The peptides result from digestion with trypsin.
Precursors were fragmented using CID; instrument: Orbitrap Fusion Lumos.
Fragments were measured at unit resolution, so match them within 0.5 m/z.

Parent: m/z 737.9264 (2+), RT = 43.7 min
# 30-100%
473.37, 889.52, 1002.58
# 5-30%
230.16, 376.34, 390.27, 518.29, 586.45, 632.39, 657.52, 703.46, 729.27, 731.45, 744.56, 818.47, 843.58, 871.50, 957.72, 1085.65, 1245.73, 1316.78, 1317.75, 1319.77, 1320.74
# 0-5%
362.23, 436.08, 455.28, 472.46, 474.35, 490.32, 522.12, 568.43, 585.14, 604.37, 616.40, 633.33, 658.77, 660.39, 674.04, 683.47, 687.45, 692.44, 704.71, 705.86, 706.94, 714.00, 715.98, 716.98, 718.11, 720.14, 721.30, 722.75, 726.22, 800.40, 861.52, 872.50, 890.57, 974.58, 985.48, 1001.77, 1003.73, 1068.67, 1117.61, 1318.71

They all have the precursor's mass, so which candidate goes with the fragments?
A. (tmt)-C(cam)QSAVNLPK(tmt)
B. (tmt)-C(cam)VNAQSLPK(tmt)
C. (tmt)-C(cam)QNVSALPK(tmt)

Final answer: C, (tmt)-C(cam)QNVSALPK(tmt). Matched b and y ions stand at 10 for A, 9 for B and 15 for C.

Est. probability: 99%
Explained peaks: 362.23 is a1+ | 376.34 is y1+ | 390.27 is b1+ | 473.37 is y2+ | 474.35 is y2+ iso1 | 490.32 is a2+ | 518.29 is b2+ | 586.45 is y3+ | 604.37 is a3+ | 632.39 is b3+ | 633.33 is b3+ iso1 | 657.52 is y4+ | 703.46 is a4+ | 729.27 is precursor-H2O++ | 731.45 is b4+ | 744.56 is y5+ | 818.47 is b5+ | 843.58 is y6+ | 861.52 is a6+ | 871.50 is b6-H2O+ | 889.52 is b6+ | 890.57 is b6+ iso1 | 957.72 is y7+ | 974.58 is a7+ | 1002.58 is b7+ | 1003.73 is b7+ iso1 | 1068.67 is y8-NH3+ | 1085.65 is y8+